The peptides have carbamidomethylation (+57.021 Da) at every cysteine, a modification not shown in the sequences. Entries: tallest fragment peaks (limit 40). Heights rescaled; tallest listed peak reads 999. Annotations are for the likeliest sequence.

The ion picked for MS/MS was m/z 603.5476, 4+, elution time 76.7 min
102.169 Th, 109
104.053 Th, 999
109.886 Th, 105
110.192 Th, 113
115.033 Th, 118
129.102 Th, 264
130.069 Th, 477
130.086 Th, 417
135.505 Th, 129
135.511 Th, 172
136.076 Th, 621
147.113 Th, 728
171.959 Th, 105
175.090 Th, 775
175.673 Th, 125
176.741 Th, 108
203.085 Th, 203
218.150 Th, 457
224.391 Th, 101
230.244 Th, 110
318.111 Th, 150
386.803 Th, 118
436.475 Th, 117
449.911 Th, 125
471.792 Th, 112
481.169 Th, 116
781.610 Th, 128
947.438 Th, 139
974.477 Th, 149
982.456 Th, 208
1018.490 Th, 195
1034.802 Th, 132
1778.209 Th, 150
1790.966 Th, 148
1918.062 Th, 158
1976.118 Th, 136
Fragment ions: {"y1": 147.11, "y2": 218.15, "b2": 203.09, "b3": 318.11, "b8": 982.46, "y1-H2O": 129.10, "y1-NH3": 130.09, "a2": 175.09, "immonium M": 104.05, "immonium Y": 136.08}
Sequence: MADMYTRLMASRQYVYNVAK 90%
Matched intensity: 57%
Bonds covered: 5 of 19
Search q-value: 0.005
From protein: Isovaleryl-CoA dehydrogenase, mitochondrial (Ivd, Q9JHI5)
Species: Mus musculus

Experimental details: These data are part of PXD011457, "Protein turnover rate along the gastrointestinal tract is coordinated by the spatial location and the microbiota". Sample from Mus musculus. Recorded for this sample: fraction: SAX fraction pH 3. The digestion used trypsin. The method of fragmentation was HCD.